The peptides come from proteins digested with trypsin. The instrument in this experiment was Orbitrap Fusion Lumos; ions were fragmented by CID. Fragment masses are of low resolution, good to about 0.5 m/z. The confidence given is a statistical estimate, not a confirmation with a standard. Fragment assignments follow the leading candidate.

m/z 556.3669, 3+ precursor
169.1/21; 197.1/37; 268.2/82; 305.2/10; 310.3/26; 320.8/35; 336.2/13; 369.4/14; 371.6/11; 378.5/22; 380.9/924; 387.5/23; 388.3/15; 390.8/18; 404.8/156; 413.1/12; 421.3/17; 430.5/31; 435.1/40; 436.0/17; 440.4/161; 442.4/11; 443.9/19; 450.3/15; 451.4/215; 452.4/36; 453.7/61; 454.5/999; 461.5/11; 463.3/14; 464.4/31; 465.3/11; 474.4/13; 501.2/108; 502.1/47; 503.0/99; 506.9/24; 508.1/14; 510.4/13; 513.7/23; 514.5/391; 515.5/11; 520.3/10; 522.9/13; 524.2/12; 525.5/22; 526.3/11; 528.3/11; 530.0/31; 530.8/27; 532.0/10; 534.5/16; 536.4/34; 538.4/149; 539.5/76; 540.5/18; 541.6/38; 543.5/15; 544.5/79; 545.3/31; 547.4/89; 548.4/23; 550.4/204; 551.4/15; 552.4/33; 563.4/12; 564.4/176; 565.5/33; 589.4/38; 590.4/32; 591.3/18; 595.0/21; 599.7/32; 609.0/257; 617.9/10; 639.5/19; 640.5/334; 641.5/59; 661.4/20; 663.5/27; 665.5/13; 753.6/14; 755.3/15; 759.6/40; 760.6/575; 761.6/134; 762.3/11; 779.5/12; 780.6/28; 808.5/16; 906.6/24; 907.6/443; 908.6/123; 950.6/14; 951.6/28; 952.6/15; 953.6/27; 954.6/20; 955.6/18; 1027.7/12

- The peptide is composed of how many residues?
  10 amino acid residues.

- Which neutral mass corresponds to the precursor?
  1666.079 Da, i.e. (m/z − 1.00728) × 3.

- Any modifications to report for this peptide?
  Yes; a TMTpro tag on the N-terminus and a TMTpro tag on K10.

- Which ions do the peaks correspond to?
  - y1, 451.4
- y2, 564.4
- y3, 663.5
- y4, 760.6
- y4^2, 380.9
- y5^2, 430.5
- y7^2, 514.5
- b3, 640.5
- b3^2, 320.8
- b5^2, 404.8
- b6, 907.6
- b6^2, 454.5
- b7^2, 503.0
- b8^2, 552.4
- b9^2, 609.0
- y2-NH3, 547.4
- parent-H2O^3, 550.4
- y1 isotope, 452.4
- y2-NH3 isotope, 548.4
- y2 isotope, 565.5
- b3 isotope, 641.5
- y4 isotope, 761.6
- b6 isotope, 908.6

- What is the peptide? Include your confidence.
  1. [TMTpro]-HVVPAVPVIK[TMTpro] - 0.99

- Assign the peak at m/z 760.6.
  The ion observed at m/z 760.6 is y4. It represents the last 4 residues (PVIK), charge 1+.

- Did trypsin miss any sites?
  No missed cleavages.

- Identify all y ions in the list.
  y1, y2, y3, y4, y5 and y7.